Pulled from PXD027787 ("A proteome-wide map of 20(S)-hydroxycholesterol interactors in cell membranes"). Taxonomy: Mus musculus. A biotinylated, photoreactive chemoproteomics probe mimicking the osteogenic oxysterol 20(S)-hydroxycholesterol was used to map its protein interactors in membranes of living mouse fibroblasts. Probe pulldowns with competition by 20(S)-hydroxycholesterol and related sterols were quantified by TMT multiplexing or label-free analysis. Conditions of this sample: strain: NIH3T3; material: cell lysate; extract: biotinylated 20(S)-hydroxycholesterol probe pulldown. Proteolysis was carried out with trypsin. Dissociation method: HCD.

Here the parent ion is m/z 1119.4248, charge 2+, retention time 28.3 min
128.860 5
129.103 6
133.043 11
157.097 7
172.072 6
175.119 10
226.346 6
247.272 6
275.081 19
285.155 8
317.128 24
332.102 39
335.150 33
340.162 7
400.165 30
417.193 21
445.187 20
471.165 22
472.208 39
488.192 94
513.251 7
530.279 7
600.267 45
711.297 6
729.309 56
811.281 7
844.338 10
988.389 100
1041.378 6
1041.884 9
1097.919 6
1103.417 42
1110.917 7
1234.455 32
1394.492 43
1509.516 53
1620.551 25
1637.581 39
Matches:
1. [Carbamyl]-LC[Carbamidomethyl]NGIQDC[Carbamidomethyl]MDGSDEGAHC[Carbamidomethyl]R (leaning)
Precursor neutral mass: 2236.835 Da
Peak assignments: 129.103 a1, 133.043 Imm-C(cam), 157.097 b1, 172.072 int NG, 175.119 y1, 275.081 int C[Carbamidomethyl]N, 285.155 int NGI, 317.128 b2, 332.102 int C[Carbamidomethyl]NG, 335.150 y2, 445.187 int C[Carbamidomethyl]NGI, 471.165 b4-NH3, 472.208 y3, 488.192 b4, 600.267 y5, 711.297 y6-H2O, 729.309 y6, 844.338 y7, 988.389 y9, 1041.378 y18++, 1041.884 y18++ 13C, 1103.417 y10, 1110.917 precursor-NH3++, 1234.455 y11, 1637.581 y14